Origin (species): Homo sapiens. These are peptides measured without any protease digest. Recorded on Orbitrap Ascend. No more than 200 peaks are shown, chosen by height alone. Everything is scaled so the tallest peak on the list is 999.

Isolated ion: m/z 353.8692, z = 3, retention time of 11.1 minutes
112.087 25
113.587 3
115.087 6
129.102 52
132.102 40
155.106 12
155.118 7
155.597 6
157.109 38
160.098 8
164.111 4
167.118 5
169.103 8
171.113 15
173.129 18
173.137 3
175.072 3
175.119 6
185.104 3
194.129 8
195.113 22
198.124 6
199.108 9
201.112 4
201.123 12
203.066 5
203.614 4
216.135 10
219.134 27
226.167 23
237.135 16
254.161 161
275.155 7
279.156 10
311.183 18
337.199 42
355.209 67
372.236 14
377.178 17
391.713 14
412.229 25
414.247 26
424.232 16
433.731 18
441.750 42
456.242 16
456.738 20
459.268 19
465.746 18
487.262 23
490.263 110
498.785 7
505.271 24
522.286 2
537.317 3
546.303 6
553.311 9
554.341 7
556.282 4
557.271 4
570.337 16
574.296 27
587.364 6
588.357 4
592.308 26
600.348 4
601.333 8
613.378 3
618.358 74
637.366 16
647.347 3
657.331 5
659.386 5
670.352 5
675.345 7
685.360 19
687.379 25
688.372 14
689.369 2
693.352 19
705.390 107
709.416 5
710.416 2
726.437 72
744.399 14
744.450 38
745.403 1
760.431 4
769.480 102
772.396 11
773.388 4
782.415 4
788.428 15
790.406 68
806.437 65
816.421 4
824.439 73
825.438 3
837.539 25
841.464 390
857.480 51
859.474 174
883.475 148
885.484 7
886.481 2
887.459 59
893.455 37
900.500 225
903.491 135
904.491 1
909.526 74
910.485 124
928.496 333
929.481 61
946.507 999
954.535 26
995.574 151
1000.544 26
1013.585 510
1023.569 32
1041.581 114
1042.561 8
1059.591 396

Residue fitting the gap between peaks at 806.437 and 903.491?
Between the peaks lies a gap of 97.054, matching proline (P), for which the residue mass is 97.053.

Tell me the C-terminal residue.
L/I, leucine or isoleucine.

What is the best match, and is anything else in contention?
  RPTSKRDSL (0.99)

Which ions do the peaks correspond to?
112.087 is imm R-NH3, 132.102 is y1+, 169.103 is b3-H2O++, 201.123 is y2-H2O+, 219.134 is y2+, 226.167 is a2+, 237.135 is b2-NH3+, 254.161 is b2+, 337.199 is b3-H2O+, 372.236 is int SKR, 412.229 is b7-H2O++, 424.232 is b4-H2O+, 456.242 is b8-NH3++, 487.262 is int SKRD, 490.263 is y4+, 553.311 is b5-NH3+, 570.337 is b5+, 600.348 is y5-H2O+, 601.333 is y5-NH3+, 618.358 is y5+, 685.360 is int PTSKRD, 687.379 is y6-H2O+, 705.390 is y6+, 709.416 is b6-NH3+, 710.416 is b6-NH3+ M+1, 726.437 is b6+, 788.428 is y7-H2O+, 806.437 is y7+, 824.439 is b7-NH3+, 825.438 is b7-NH3+ M+1, 841.464 is b7+, 885.484 is y8-H2O+, 886.481 is y8-H2O+ M+1, 900.500 is a8+, 903.491 is y8+, 904.491 is y8+ M+1, 910.485 is b8-H2O+, 928.496 is b8+, 1059.591 is precursor+